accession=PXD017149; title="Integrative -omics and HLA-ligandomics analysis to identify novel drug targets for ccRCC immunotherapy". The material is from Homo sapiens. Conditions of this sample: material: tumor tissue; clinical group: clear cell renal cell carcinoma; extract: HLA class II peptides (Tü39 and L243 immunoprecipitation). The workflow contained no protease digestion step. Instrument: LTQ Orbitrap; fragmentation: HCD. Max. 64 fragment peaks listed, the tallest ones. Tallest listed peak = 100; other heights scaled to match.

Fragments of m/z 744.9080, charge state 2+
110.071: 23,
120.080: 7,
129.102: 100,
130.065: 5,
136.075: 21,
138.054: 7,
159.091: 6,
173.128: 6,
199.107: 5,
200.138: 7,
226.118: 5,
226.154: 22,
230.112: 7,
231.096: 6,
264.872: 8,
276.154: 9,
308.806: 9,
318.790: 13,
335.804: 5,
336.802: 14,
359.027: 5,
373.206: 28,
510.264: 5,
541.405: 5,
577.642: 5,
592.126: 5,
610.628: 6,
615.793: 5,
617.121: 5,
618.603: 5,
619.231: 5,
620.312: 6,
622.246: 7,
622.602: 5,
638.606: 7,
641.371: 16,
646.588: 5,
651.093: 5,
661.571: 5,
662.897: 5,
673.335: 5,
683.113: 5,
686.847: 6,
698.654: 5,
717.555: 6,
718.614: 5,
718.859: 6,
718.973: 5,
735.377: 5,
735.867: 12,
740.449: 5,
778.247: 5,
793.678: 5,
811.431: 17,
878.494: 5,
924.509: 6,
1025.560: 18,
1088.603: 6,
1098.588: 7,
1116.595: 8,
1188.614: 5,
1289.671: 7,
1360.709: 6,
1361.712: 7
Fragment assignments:
* 276.15 = y2 +KE
* 373.21 = y3 +P
* 510.26 = y4 +H
* 811.43 = y7 +SIT
* 924.51 = y8 +I
* 1025.56 = y9 +T
* 1188.61 = y10 +Y
* 1289.67 = y11 +T
* 1360.71 = y12 +A
* 200.14 = b2 +KA
* 878.49 = b8
* 1116.60 = b10 +TH
* 1098.59 = b10-H2O
* 1088.60 = a10
* 110.07 = imm(H)
* 136.08 = imm(Y)
* 1361.71 = y12 isotope
Hits:
* KATYTISITHPKE (confident)
Molecular formula: C67H109N17O21; Intensity explained: 31%; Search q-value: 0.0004; Taxon: Homo sapiens; Residues whose order the peaks leave open: S7-I8, K12-E13